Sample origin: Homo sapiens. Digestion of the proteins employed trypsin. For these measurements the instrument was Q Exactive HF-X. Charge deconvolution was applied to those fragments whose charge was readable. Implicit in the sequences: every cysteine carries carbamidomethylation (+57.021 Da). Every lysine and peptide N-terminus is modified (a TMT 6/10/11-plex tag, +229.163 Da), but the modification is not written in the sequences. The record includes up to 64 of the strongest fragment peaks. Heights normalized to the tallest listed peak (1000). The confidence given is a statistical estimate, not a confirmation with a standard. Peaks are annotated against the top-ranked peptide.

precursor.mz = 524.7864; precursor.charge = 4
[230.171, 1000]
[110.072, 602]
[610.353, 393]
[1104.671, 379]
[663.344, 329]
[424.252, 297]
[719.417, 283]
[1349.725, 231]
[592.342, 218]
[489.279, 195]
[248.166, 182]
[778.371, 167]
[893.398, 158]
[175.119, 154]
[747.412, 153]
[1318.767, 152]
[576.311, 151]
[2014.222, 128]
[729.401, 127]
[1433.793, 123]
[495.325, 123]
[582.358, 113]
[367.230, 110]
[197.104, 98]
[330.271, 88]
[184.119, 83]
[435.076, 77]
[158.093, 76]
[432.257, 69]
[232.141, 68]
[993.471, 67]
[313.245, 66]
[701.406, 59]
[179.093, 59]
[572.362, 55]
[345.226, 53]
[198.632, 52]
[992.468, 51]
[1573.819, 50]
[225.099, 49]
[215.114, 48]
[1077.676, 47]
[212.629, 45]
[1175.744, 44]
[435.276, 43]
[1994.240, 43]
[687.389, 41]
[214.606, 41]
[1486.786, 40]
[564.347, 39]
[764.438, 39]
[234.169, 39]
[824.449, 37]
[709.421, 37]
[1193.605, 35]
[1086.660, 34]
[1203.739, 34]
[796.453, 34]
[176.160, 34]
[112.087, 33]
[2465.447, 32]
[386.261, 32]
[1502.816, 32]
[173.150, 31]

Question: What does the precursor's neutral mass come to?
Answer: Multiplying (m/z − 1.00728) by 4 gives a neutral mass of 2095.116 Da.

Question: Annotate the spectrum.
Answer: 175.119 [y1 +R], 232.141 [y2 +G], 345.226 [y3 +I], 432.257 [y4 +S], 489.279 [y5 +G], 576.311 [y6 +S], 663.344 [y7 +S], 778.371 [y8 +D], 893.398 [y9 +D], 992.468 [y10 +V], 1349.725 [y11 +K], 1486.786 [y12 +H], 1573.819 [y13 +S], 367.230 [b1 +H], 184.119 [b1++], 424.252 [b2 +G], 212.629 [b2++], 610.353 [b4 +VS], 747.412 [b5 +H], 1104.671 [b6 +K], 1203.739 [b7 +V], 1318.767 [b8 +D], 1433.793 [b9 +D], 158.093 [y1-NH3], 215.114 [y2-NH3], 592.342 [b4-H2O], 729.401 [b5-H2O], 1086.660 [b6-H2O], 1502.816 [b10-H2O], 495.325 [a3], 582.358 [a4], 719.417 [a5], 1175.744 [a7], 197.104 [int SH-CO], 225.099 [int SH], 572.362 [int KVD], 687.389 [int KVDD], 709.421 [int HKVD], 110.072 [imm H], 112.087 [imm R-NH3], 230.171 [tag ion]

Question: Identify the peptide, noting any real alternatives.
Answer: HGVSHKVDDSSGSIGR 0.99

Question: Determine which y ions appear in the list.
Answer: y1, y2, y3, y4, y5, y6, y7, y8, y9, y10, y11, y12 and y13.

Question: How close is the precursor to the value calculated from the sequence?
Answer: Taking 524.7867 as the calculated m/z, the error equals -0.5 ppm.

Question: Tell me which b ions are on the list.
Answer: b1, b2, b4, b5, b6, b7, b8 and b9.